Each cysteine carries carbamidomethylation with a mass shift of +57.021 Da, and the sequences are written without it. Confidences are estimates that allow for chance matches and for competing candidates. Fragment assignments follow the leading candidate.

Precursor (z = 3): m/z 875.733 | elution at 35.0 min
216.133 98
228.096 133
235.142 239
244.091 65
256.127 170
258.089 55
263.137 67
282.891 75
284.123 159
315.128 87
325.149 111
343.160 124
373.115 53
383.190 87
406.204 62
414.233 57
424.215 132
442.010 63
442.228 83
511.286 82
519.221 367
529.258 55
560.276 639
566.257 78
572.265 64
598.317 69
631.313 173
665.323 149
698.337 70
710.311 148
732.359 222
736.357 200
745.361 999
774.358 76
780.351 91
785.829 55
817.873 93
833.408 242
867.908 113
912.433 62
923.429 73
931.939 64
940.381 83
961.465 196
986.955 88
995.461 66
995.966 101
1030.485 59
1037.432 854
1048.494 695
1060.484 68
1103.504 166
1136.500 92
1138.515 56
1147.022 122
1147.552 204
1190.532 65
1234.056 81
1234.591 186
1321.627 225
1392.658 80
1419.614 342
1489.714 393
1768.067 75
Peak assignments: 1037.432 is y9, 519.221 is y9^2, 1419.614 is y13, 1103.504 is y20^2, 284.123 is int(PGE), 665.323 is y6, 710.311 is y13^2, 228.096 is b3-H2O, 1147.022 is y21^2, 995.966 is y18^2 isotope, 817.873 is y15^2, 1136.500 is y10, 780.351 is y7, 986.955 is y18-NH3^2, 383.190 is int(PGEV), 315.128 is b4-H2O, 940.381 is y8, 1234.056 is y23^2, 566.257 is y5, 774.358 is y14^2, 995.461 is y18^2, 1190.532 is y22^2, 1138.515 is y21-NH3^2, 373.115 is int(PCD)
Top hit: ASSSSSEQQVSKPGEVPCDVCTGTK
Confidence: 0.99
Could also be: none
Theoretical neutral mass: 2624.1694 Da; Matched intensity: 35%; Bonds covered: 14 of 24; Order taken from the database: A1-S2, S6-E7, Q8-V10, P13-E15, C21-K25

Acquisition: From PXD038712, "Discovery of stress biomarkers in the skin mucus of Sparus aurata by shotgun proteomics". The analysed material came from Sparus aurata. Recorded for this sample: material: skin mucus; treatment: hypoxia. The digestion used trypsin. Measured on Q Exactive.